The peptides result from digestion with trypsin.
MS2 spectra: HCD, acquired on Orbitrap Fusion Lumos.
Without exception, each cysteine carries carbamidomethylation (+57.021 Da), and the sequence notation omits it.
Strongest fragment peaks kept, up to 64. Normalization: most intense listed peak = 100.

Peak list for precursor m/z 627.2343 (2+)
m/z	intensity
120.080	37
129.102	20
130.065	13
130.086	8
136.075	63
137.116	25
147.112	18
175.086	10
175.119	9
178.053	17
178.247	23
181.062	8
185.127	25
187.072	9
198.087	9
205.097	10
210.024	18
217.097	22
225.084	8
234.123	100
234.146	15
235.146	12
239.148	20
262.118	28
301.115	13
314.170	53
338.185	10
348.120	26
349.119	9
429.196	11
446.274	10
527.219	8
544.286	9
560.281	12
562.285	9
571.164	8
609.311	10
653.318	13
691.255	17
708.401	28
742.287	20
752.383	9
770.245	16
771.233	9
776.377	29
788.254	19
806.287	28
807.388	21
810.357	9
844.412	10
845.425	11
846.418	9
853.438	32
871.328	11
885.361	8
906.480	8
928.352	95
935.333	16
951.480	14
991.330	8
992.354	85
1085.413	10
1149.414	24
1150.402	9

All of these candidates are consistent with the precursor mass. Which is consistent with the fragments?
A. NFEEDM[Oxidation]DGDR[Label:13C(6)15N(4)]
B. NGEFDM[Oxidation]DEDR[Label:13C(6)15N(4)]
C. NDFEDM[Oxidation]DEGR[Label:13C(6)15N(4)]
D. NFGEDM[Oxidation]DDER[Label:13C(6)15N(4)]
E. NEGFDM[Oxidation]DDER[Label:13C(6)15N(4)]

Candidate D. Compare the matched b and y ions: 3 for A, 5 for B, 1 for C, 8 for D and 6 for E.

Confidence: 0.99
Identified fragments:
m/z 185.127: y(1)
m/z 314.170: y(2)
m/z 429.196: y(3)
m/z 691.255: y(5)
m/z 806.287: y(6)
m/z 935.333: y(7)
m/z 992.354: y(8)
m/z 262.118: b(2)
m/z 742.287: y(6)-CH4SO
m/z 871.328: y(7)-CH4SO
m/z 928.352: y(8)-CH4SO
m/z 234.123: a(2)
m/z 120.080: imm F